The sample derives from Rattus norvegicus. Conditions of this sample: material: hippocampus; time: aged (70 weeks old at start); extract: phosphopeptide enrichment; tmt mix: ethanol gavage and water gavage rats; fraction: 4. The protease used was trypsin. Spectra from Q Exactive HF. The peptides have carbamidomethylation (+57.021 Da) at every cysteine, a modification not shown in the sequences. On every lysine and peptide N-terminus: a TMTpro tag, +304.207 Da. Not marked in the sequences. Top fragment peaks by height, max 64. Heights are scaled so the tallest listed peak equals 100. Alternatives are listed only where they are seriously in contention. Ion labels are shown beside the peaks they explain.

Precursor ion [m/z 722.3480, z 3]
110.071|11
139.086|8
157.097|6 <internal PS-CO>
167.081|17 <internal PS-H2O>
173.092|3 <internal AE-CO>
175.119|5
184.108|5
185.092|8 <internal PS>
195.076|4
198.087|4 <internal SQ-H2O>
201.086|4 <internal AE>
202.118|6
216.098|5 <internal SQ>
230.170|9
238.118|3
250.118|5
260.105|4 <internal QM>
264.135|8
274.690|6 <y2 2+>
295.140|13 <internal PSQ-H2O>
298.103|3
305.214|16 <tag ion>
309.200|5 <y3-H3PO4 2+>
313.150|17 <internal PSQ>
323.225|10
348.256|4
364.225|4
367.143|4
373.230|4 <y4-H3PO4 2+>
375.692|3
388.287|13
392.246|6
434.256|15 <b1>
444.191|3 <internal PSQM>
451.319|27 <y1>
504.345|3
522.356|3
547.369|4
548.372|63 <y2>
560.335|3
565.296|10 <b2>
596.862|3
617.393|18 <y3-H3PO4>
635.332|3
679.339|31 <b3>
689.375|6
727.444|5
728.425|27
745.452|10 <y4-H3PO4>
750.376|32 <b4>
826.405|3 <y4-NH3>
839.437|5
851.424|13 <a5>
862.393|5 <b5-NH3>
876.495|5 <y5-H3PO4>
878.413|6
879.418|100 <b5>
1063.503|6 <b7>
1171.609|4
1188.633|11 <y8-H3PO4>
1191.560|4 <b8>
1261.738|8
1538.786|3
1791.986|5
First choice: EMNAEPSQMQS[+79.9663]PK - almost certain, 99%
Elemental formula: C75[13C]14H148N19[15N]4O32PS2
Calculated mass: 2164.0191 Da
Precursor mass error: +1.4 ppm
Protein: Partitioning defective 3 homolog (Pard3, Q9Z340)
Residues: 555-567
Taxon: Rattus norvegicus
Residues whose order the peaks leave open: P6-S7, M9-S11